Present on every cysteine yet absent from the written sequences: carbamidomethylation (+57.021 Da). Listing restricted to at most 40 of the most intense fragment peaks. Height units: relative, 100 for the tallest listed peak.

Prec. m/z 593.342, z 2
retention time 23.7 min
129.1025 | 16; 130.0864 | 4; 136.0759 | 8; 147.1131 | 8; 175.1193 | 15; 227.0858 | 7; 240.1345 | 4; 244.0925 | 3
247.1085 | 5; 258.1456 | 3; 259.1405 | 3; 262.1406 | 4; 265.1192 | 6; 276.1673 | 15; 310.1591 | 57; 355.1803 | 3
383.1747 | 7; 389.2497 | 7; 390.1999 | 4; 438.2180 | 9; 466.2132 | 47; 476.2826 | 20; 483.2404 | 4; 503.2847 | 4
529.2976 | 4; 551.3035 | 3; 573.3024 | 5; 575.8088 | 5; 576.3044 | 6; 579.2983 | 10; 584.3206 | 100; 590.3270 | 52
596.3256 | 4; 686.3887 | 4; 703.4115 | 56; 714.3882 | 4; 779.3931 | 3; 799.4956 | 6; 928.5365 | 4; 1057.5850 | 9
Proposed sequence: KEEPILSIEK
How sure: 0.90
Modified residues: none
Chemical formula: C53H92N12O18
Intensity explained: 11%
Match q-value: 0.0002
Observed mass: 1184.669 Da
Residues whose order the peaks leave open: P4-E9
Annotation: y1 147.1131; y7 799.4956; y8 928.5365; y9 1057.5850; y9^2 529.2976; b2 258.1456; y1-18 129.1025; y1-17 130.0864; b2-18 240.1345

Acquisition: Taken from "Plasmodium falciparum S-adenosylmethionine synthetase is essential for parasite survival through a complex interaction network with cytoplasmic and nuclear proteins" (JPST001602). Recorded for this sample: organism: Plasmodium falciparum; strain: NF54; extract: streptavidin pull-down of biotinylated proteins; method: nanoLC-MS/MS Orbitrap Exploris 480 DDA positive mode. Digest: trypsin. The experiment used HCD for fragmentation.